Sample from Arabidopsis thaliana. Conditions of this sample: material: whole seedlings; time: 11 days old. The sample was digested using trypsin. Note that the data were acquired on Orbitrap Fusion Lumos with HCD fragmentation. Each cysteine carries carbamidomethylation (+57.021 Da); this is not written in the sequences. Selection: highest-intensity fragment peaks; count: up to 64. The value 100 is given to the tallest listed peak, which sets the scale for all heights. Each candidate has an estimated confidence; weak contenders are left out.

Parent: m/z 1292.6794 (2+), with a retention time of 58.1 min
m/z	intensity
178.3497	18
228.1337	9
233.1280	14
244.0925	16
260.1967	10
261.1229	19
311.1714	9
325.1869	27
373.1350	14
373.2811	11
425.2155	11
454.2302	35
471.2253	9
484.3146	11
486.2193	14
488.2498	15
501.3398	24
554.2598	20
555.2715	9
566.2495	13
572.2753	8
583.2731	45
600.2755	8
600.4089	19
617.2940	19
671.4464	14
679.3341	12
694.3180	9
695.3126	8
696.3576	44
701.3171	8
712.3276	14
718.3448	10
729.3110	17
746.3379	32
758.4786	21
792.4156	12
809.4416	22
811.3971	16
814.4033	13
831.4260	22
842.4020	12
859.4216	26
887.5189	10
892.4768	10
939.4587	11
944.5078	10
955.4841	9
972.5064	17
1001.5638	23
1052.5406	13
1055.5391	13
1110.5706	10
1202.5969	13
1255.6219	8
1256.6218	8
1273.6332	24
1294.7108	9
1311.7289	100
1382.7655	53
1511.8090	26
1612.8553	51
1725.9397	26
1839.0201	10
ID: YPLNEELLTEAPNVNESAVQLIK
Posterior probability: 0.99
Chemical formula: C115H186N28O39 | Precursor error: +0.4 ppm | Explained intensity: 82% | Backbone bonds with an ion: 17 of 22 | Neutral mass: 2583.344 Da | Order taken from the database: Y1-P2, L3-N4, P12-V14, I22-K23
Fragment ions:
228.1337	internal LN
233.1280	a2+
244.0925	internal NE
260.1967	y2+
261.1229	b2+
311.1714	internal PNV
325.1869	internal PLN
373.1350	internal NEE
373.2811	y3+
425.2155	internal PNVN
454.2302	internal PLNE
471.2253	b4-NH3+
484.3146	y4-NH3+
486.2193	internal LNEE
488.2498	b4+
501.3398	y4+
554.2598	internal PNVNE
583.2731	internal PLNEE
600.4089	y5+
617.2940	b5+
671.4464	y6+
696.3576	internal PLNEEL
718.3448	a6+
729.3110	b6-NH3+
746.3379	b6+
758.4786	y7+
831.4260	a7+
842.4020	b7-NH3+
859.4216	b7+
887.5189	y8+
944.5078	a8+
955.4841	b8-NH3+
972.5064	b8+
1001.5638	y9+
1055.5391	b9-H2O+
1202.5969	b10+
1255.6219	b11-H2O+
1256.6218	b11-H2O+ isotope
1273.6332	b11+
1294.7108	y12-NH3+
1311.7289	y12+
1382.7655	y13+
1511.8090	y14+
1612.8553	y15+
1725.9397	y16+
1839.0201	y17+